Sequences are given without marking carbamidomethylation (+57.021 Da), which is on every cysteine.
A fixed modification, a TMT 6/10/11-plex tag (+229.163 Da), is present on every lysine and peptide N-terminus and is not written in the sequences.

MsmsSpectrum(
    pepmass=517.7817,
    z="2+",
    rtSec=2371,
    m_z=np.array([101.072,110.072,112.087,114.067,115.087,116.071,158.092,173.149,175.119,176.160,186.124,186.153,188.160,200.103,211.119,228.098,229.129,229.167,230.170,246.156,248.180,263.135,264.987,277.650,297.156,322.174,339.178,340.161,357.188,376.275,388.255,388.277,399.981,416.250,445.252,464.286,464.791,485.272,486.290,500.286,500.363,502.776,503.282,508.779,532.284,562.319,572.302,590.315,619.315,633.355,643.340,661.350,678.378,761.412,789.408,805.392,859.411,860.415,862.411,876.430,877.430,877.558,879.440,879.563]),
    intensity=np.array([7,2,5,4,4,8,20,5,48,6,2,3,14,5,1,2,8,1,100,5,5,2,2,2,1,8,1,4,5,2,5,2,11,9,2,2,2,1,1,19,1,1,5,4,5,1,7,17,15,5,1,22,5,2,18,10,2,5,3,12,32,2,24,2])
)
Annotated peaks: y_1 +R at 175.119, y_2 +A at 246.156, y_4 +AQ at 445.252, y_5 +S at 532.284, y_6 +S at 619.315, b_1 +W at 416.250, b_2 +S at 503.282, b_3 +S at 590.315, b_4 +A at 661.350, b_5 +Q at 789.408, y_1-NH3 at 158.092, y_2-NH3 at 229.129, y_3-NH3 at 357.188, b_2-H2O at 485.272, b_3-H2O at 572.302, b_4-H2O at 643.340, a_1 at 388.255, a_3 at 562.319, a_4 at 633.355, a_5 at 761.412, precursor-H2O++ at 508.779, imm(Q) at 101.072, imm(R-NH3) at 112.087, whole tag at 230.170
Interpretation: WSSAQAR
Posterior probability: 99%
Alternative assignments: none close
Formula: C42[13C]4H72N13[15N]O13
Calculated mass: 1033.5508 Da
Mass error: -1.9 ppm
Matched intensity: 59%
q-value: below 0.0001
Source protein: Ubiquitin carboxyl-terminal hydrolase 24 (Usp24, B1AY13)
Position in protein: 2326-2332
Species: Mus musculus
Observed mass: 1033.549 Da

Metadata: Sample: Mus musculus. Conditions of this sample: material: CD4+ T cell blasts; extract: streptavidin affinity purification; mixed: p110δ-AviTag vs control pull-down, unstimulated vs TCR-stimulated. The protease here was trypsin. Spectra were acquired by HCD fragmentation; the instrument was Q Exactive Plus.